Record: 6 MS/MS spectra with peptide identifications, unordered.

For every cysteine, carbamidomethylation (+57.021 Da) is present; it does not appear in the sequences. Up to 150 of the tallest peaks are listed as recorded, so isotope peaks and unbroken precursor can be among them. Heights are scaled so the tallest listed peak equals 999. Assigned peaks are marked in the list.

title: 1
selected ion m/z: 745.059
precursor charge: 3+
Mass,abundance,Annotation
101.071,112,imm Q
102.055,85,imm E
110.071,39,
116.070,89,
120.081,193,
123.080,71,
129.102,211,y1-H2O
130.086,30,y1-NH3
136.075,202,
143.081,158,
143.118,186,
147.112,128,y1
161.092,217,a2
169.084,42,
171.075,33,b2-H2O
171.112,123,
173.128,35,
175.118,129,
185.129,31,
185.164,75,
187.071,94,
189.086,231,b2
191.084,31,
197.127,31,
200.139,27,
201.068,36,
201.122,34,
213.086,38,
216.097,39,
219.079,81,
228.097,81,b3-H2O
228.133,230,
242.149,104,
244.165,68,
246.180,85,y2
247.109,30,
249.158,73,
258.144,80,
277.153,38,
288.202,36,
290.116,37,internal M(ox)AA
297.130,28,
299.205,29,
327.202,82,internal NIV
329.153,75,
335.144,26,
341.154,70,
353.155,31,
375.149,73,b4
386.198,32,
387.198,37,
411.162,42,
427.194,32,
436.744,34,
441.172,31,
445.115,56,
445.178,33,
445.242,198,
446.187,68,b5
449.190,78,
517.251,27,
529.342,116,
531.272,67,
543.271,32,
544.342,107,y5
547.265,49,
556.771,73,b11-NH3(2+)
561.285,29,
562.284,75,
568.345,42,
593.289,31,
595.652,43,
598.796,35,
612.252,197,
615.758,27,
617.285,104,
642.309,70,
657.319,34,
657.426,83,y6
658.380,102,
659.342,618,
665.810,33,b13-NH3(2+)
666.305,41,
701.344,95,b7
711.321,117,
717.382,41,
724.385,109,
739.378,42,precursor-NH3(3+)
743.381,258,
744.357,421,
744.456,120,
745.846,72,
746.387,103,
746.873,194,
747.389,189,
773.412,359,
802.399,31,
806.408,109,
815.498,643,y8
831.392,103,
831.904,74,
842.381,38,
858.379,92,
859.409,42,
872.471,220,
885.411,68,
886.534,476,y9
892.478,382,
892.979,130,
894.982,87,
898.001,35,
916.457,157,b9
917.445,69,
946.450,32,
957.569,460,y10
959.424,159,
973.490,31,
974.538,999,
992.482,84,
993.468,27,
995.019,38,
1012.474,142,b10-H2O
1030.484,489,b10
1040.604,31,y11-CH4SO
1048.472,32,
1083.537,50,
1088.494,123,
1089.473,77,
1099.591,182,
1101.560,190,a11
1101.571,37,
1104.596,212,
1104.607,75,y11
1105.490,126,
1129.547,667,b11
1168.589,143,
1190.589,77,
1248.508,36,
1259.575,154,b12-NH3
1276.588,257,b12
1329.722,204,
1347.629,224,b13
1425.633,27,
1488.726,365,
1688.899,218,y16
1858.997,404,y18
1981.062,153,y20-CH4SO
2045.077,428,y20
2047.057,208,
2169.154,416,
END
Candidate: STGEAVRSQNVM(ox)AAASIANIVK [99%]
Mods: oxidation on M12 | Theoretical neutral mass: 2232.1532 Da | Taxon: Mus musculus

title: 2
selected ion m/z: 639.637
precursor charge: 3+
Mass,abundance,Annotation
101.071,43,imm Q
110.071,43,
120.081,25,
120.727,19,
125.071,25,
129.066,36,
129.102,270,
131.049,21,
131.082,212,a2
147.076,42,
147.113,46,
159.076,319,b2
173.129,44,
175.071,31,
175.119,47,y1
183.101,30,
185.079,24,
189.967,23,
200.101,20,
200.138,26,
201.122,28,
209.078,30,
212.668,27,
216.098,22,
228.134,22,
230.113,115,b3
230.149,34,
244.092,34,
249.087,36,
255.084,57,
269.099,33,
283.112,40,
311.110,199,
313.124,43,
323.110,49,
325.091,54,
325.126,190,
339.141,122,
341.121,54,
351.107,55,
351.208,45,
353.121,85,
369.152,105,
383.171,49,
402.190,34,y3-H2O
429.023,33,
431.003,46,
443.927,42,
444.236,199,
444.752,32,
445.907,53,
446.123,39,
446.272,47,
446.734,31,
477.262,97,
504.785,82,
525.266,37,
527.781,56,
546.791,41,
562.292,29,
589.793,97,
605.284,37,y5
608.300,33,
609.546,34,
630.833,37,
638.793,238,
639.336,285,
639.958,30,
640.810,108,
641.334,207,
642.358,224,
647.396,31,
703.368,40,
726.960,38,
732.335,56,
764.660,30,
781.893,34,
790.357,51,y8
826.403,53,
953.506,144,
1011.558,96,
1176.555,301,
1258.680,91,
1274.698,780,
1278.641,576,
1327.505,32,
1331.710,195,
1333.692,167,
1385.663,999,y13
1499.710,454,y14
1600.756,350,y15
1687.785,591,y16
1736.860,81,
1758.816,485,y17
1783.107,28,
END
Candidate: SAASTNPDRVQGAGGQNMR [90%]
Mods: none | Theoretical neutral mass: 1915.8919 Da | Taxon: Mus musculus

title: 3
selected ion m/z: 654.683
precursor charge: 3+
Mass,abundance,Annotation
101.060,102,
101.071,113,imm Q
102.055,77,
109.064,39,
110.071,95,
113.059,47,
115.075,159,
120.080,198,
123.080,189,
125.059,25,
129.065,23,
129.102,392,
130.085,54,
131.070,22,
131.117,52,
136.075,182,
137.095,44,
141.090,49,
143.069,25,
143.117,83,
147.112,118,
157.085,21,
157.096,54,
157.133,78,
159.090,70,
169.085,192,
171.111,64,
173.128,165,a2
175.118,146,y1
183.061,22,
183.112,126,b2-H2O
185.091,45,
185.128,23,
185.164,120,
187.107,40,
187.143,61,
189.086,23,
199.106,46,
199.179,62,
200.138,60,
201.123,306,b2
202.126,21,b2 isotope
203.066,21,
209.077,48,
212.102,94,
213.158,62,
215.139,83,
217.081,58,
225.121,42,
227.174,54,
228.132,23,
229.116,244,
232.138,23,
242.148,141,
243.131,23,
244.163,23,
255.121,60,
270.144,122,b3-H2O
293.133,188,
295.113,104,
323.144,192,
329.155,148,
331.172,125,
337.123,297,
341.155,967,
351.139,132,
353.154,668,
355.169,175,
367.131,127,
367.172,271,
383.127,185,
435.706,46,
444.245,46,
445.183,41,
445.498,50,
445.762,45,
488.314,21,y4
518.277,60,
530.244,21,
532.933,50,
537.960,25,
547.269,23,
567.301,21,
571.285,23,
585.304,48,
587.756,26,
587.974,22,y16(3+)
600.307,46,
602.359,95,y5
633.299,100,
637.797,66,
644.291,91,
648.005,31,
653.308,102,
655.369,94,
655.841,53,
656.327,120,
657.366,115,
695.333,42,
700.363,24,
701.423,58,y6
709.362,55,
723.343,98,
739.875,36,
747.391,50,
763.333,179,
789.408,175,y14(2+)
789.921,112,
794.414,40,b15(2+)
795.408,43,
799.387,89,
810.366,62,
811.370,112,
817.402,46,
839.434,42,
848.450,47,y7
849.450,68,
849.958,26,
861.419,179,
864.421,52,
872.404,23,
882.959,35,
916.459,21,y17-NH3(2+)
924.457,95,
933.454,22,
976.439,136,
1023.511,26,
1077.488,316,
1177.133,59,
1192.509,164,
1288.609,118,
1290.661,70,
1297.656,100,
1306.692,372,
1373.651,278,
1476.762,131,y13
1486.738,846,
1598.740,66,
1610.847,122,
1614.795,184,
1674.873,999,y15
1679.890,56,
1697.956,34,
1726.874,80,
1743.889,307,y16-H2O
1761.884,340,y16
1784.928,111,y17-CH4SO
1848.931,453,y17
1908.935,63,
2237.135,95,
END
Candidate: ISSPTGSKDLQM(ox)VNISLR [99%]
Mods: oxidation on M12 | Theoretical neutral mass: 1961.0252 Da

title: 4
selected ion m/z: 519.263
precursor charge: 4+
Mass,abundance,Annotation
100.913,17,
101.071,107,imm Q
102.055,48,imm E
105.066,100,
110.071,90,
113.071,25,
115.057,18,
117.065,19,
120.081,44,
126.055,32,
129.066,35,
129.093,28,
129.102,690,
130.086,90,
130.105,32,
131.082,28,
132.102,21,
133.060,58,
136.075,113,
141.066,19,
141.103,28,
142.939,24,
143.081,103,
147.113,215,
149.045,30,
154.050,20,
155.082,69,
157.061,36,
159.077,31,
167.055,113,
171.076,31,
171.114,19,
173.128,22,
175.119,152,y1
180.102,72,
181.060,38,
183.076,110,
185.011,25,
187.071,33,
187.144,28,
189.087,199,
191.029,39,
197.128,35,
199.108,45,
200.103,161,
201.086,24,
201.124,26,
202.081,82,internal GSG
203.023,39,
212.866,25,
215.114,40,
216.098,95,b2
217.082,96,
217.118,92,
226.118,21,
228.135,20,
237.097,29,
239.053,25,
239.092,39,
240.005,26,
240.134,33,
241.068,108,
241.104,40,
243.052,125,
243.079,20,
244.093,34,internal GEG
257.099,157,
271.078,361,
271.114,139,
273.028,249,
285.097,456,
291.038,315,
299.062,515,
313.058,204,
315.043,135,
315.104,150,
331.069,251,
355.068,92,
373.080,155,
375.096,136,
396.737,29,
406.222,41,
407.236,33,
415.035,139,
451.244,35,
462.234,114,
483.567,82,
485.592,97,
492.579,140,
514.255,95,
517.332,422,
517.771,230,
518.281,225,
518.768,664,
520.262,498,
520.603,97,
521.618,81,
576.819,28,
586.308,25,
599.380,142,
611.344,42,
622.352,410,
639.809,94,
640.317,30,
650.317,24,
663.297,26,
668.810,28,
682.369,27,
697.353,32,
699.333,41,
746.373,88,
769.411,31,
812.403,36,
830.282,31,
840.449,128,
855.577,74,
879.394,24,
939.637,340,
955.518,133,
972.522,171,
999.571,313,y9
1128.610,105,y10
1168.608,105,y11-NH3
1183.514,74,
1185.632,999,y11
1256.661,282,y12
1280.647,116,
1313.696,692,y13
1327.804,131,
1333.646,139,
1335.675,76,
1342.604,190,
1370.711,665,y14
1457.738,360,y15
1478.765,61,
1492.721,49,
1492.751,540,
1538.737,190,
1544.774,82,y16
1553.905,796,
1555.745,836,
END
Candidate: SQGSGLSSGGAGEGQGPKKQTR [90%]
Mods: none | Theoretical neutral mass: 2073.0199 Da | Taxon: Mus musculus

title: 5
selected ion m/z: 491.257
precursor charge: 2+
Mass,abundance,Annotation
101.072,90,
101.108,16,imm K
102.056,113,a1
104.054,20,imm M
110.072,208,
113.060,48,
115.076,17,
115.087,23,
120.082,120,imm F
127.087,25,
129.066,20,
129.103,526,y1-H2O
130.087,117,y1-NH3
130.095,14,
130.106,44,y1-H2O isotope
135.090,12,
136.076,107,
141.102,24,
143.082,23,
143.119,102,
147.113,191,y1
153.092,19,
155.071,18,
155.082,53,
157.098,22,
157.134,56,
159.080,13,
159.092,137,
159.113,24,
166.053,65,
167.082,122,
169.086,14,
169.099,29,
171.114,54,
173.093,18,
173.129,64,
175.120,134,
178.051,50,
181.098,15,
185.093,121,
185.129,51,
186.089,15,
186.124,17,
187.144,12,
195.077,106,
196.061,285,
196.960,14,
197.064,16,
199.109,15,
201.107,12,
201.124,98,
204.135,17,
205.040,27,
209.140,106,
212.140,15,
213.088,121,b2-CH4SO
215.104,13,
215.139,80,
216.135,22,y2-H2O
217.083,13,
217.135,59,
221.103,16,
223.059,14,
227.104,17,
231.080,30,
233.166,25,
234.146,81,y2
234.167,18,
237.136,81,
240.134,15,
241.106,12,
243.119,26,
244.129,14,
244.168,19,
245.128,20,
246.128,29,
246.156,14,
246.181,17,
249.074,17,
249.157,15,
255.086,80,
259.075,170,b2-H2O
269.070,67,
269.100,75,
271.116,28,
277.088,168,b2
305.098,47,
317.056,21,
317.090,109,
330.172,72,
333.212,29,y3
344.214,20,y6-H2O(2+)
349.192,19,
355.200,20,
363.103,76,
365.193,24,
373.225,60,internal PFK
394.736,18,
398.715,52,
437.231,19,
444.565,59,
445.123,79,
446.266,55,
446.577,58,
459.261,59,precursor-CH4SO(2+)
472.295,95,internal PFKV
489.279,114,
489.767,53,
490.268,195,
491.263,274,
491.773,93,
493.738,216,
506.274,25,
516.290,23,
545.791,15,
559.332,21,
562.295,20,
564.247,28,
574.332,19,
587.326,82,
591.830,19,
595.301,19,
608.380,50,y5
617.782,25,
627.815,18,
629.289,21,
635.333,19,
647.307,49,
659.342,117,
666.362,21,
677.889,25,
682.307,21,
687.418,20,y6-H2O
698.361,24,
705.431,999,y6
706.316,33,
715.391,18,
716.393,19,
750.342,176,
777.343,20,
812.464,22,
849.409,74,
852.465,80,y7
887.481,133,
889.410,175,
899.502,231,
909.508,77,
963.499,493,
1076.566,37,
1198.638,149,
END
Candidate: EM(ox)PFKVSK [99%]
Mods: oxidation on M2 | Theoretical neutral mass: 980.5001 Da

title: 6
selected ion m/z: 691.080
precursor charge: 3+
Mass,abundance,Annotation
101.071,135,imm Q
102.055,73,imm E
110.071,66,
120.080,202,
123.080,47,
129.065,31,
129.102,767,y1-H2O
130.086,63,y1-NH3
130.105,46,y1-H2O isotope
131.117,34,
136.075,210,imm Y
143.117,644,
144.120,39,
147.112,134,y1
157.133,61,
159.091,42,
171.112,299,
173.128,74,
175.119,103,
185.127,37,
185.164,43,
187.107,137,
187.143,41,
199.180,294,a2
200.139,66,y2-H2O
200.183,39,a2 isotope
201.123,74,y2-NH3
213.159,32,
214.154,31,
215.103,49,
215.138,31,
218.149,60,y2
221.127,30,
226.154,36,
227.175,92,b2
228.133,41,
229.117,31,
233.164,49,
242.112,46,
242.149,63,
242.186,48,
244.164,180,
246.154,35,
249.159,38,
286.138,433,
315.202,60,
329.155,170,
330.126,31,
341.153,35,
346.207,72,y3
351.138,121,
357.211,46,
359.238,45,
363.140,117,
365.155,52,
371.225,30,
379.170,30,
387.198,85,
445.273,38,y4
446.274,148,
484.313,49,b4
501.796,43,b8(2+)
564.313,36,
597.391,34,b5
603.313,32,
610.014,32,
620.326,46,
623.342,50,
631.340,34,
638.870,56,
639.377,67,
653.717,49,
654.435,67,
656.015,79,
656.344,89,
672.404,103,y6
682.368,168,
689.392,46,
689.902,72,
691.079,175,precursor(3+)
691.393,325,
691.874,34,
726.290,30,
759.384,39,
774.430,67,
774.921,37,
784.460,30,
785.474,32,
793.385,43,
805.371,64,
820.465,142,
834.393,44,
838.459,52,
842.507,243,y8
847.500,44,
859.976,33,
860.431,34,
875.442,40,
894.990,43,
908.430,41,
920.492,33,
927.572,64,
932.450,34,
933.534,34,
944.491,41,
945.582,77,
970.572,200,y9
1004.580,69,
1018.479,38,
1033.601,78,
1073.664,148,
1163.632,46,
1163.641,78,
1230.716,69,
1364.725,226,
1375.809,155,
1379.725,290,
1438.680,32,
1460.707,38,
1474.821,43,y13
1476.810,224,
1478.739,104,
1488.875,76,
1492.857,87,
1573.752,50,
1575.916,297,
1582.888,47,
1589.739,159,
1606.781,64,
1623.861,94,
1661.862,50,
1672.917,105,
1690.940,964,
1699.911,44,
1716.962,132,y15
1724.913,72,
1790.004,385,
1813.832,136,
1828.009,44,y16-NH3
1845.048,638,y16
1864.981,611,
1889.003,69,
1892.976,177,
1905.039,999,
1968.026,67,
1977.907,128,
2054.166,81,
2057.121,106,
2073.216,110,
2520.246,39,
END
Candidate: LIKEIKNYVQGINLVQAK [99%]
Mods: none | Theoretical neutral mass: 2070.2201 Da | Taxon: Mus musculus

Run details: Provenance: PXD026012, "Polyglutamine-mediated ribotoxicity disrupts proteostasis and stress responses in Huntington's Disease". The study covers Homo sapiens and Mus musculus. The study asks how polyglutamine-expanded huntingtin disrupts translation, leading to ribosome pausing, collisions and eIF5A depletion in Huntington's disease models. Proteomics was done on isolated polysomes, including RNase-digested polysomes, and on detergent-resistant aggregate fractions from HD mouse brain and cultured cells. Protein digestion was performed with trypsin. The peak lists were processed by MaxQuant, which moves fragments of known charge to their 1+ m/z.